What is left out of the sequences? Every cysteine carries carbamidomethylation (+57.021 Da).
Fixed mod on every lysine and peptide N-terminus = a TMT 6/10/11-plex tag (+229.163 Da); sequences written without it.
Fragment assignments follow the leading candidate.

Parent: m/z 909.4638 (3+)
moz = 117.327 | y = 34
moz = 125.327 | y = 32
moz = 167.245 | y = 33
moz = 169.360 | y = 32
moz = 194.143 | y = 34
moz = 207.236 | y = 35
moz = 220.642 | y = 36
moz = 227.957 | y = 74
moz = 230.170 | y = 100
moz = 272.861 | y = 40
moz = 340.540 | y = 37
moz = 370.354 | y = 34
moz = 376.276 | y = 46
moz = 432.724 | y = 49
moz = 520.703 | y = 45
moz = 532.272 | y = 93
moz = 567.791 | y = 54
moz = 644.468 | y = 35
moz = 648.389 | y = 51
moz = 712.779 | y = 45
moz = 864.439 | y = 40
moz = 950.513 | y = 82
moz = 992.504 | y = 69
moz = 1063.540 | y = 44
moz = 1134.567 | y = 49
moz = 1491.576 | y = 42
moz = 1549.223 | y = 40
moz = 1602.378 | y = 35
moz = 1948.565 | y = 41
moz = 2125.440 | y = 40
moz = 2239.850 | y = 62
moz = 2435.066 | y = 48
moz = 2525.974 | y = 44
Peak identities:
m/z 230.170: tag ion
m/z 950.513: y7
m/z 992.504: b8
m/z 648.389: y4
m/z 1134.567: b10
m/z 376.276: y1
m/z 1063.540: b9
m/z 864.439: b7
Possible identities:
- FGGSQSAQAAEAAANSVSTNSQGK (90%)
Precursor error: +0.8 ppm
Share of listed intensity explained: 31%
Cleavages seen: 7 of 23
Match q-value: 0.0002
Observed mass: 2725.370 Da

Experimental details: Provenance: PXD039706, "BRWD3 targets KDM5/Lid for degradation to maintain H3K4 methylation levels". The biological source of the sample is Drosophila melanogaster. Sample conditions: material: embryos; time: 18-24 h after egg laying; extract: anti-HA immunoprecipitation; mixed conditions: BRWD3-HA IP and Oregon-R control IP, 3 replicates each. Peptides were produced with trypsin as the protease. The fragmentation method was HCD, and the measurements were made on Orbitrap Fusion.